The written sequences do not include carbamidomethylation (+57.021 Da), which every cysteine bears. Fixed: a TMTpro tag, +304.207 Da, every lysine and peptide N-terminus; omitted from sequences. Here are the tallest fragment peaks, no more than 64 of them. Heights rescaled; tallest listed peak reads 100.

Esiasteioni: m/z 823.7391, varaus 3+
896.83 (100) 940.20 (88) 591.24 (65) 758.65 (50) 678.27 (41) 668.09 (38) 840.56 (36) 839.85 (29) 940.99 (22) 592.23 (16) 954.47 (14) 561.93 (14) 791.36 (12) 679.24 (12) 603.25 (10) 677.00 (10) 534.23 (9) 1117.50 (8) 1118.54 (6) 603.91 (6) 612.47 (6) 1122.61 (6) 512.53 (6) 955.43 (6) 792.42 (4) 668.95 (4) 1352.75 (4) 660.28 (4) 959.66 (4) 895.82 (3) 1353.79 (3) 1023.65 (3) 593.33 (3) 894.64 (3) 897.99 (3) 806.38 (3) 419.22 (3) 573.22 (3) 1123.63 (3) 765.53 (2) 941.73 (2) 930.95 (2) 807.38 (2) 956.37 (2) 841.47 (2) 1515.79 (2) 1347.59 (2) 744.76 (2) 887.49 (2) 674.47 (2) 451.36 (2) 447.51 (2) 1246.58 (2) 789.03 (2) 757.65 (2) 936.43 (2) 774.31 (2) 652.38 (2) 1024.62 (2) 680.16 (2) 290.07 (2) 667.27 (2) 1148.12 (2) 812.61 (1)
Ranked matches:
1) VTFLEEVTEYYISGDEDR, probability 99%
Calculated mass: 2468.1920 Da; Bond coverage: 13 of 17; Organism: Homo sapiens; Measured neutral mass: 2468.195 Da; Residues the ladder does not order: V1-F3, E16-R18
Annotated peaks: 419.22 -> y3 | 534.23 -> y4 | 591.24 -> y5 | 678.27 -> y6 | 791.36 -> y7 | 954.47 -> y8 | 1117.50 -> y9 | 1246.58 -> y10 | 1347.59 -> y11 | 652.38 -> b3 | 765.53 -> b4 | 894.64 -> b5 | 1023.65 -> b6 | 1122.61 -> b7 | 561.93 -> b7^2+ | 1352.75 -> b9 | 677.00 -> b9^2+ | 1515.79 -> b10 | 758.65 -> b10^2+ | 839.85 -> b11^2+ | 896.83 -> b12^2+ | 940.20 -> b13^2+ | 573.22 -> y5-H2O | 660.28 -> y6-H2O | 668.09 -> b9-H2O^2+ | 930.95 -> b13-H2O^2+ | 959.66 -> b14-H2O^2+ | 592.23 -> y5 iso1 | 679.24 -> y6 iso1 | 792.42 -> y7 iso1 | 955.43 -> y8 iso1 | 1024.62 -> b6 iso1 | 1118.54 -> y9 iso1 | 1123.63 -> b7 iso1 | 1353.79 -> b9 iso1

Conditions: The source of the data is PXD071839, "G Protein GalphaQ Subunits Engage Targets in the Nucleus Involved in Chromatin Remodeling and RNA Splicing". Organism of origin: Homo sapiens. Conditions of this sample: strain: HEK293A; material: cells; extract: streptavidin pulldown of biotinylated proteins; multiplexed conditions: Galphaq(Q209L)-TurboID, Galphaq(wild type)-TurboID, TurboID-CaaX control. Digest: trypsin. Peptides were fragmented with CID and the spectra were recorded on Orbitrap Fusion. Expect fragment mass errors of up to 0.5 m/z.